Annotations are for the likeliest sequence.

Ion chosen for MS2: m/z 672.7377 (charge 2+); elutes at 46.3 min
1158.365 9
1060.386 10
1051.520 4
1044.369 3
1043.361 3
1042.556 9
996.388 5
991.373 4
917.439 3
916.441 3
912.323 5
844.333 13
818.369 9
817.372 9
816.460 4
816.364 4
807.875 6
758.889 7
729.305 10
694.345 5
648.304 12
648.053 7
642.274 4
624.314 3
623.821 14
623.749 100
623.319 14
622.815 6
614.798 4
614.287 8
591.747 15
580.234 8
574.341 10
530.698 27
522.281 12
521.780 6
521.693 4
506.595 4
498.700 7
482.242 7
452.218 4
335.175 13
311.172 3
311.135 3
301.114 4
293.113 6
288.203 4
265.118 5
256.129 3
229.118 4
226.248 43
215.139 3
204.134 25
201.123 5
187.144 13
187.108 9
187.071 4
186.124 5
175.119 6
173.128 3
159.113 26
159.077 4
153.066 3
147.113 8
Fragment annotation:
147.113  y1 +K
204.134  y2 +G
335.175  y3 +M
482.242  y4 +F
642.274  y5 +C[+57.0215]
729.305  y6 +S
844.333  y7 +D
991.373  y8 +M[+15.9949]
1158.365  y9 +S[+79.9663]
187.108  b2 +SV
186.124  y2-H2O
1060.386  y9-H3PO4
530.698  y9-H3PO4++
580.234  y10-H3PO4++
256.129  b3-H3PO4
912.323  b8-H3PO4
1043.361  b9-H3PO4
159.113  a2
623.749  parent-H3PO4++
1044.369  b9-H3PO4 isotope
Best candidate: SVS[+79.9663]M[+15.9949]DSC[+57.0215]FMGK - 99%
Calculated monoisotopic mass: 1343.4597 Da; Mass error: +0.8 ppm; Cleavages seen: 9 of 10; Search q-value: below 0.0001; Neutral mass: 1343.461 Da; Residues the ladder does not order: S1-V2

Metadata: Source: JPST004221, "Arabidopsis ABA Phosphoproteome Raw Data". Sample origin: Arabidopsis thaliana. Experimental condition: strain: Col-0; genotype: wild type; material: root; treatment: abscisic acid (ABA); dose: 50 µM; time: 0 min; extract: phosphopeptide enrichment (HAMMOC). Enzymatic digestion was performed using trypsin. These are HCD spectra acquired on Q Exactive.